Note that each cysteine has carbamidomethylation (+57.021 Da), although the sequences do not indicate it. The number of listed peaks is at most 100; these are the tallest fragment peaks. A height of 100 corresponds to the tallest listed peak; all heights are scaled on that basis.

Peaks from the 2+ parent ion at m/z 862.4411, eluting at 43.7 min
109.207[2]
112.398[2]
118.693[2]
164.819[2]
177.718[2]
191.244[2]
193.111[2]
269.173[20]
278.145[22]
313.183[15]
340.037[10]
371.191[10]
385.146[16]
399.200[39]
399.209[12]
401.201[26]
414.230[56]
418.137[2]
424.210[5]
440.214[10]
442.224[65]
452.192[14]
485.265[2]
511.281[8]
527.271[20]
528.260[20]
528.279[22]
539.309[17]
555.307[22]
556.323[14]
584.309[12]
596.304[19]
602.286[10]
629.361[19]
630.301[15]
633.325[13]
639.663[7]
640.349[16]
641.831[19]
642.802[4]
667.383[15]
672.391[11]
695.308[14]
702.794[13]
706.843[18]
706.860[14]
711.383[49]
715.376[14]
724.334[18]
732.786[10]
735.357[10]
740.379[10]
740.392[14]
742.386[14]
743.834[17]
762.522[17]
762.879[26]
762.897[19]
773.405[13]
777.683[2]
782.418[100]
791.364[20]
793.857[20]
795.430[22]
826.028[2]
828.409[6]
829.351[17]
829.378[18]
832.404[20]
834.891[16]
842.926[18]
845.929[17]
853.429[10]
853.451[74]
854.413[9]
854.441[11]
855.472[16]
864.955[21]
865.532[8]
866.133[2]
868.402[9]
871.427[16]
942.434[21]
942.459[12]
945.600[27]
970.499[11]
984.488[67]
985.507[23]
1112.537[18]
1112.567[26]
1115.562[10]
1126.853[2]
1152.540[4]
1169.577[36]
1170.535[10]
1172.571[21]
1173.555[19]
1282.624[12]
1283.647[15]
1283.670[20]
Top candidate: AQIELGQMAAALQSHR
Confidence: 99%
Other possibilities: none close
Molecular formula: C72H122N24O23S | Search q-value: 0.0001 | Cleavage: one end was not made by the enzyme | Order taken from the database: A1-Q2, S14-R16
Explained peaks:
399.209  y3
527.271  y4
640.349  y5
711.383  y6
782.418  y7
853.451  y8
984.488  y9
1112.567  y10
1169.577  y11
641.831  y12++
762.897  y14++
313.183  b3
442.224  b4
555.307  b5
740.392  b7
871.427  b8
942.459  b9
1152.540  y11-NH3
633.325  y12-NH3++
424.210  b4-H2O
853.429  b8-H2O
854.413  b8-NH3
414.230  a4
371.191  int QIE

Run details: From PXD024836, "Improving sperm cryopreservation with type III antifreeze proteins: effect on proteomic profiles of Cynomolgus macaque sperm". Sample conditions: organism: Macaca fascicularis; material: sperm. Digestion protease: trypsin. The instrument used was timsTOF Pro.